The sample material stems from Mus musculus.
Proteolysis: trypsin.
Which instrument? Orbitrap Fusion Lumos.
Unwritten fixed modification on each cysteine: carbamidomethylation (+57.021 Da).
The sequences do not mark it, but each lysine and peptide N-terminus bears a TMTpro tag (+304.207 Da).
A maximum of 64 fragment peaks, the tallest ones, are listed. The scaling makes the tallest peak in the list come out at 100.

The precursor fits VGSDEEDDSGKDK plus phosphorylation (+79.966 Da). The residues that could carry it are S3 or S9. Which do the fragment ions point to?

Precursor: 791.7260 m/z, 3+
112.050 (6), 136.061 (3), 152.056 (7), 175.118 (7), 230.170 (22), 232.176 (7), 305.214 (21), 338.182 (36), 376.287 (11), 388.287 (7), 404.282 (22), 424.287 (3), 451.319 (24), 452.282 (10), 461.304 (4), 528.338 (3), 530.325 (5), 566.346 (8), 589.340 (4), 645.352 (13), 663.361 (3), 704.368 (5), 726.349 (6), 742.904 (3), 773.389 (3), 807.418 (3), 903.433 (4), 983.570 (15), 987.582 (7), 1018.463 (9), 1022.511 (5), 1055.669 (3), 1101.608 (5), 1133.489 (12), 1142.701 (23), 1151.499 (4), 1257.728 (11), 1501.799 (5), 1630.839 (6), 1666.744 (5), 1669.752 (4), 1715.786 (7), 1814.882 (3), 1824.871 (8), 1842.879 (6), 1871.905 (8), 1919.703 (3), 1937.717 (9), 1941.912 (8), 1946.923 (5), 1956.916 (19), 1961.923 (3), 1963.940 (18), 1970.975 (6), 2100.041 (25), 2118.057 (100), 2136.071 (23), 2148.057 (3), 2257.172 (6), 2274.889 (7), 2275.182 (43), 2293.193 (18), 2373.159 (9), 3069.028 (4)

The site is S3, that is, VGS(ph)DEEDDSGKDK. With the modification on S3 there is a fit to y5+ at 1142.701, y6+ at 1257.728 and y9+ at 1630.839; with it on S9 there is not.

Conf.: 0.99
Peak annotations:
* 451.319 = y1+
* 566.346 = y2+
* 1055.669 = y4+
* 528.338 = y4++
* 1142.701 = y5+
* 1257.728 = y6+
* 1501.799 = y8+
* 1630.839 = y9+
* 404.282 = b1+
* 461.304 = b2+
* 807.418 = y9-NH3++
* 1814.882 = y11-H3PO4+
* 1871.905 = y12-H3PO4+
* 530.325 = b3-H3PO4+
* 645.352 = b4-H3PO4+
* 903.433 = b6-H3PO4+
* 1018.463 = b7-H3PO4+
* 1133.489 = b8-H3PO4+
* 1824.871 = b12-H3PO4+
* 376.287 = a1+
* 2373.159 = precursor+
* 305.214 = whole tag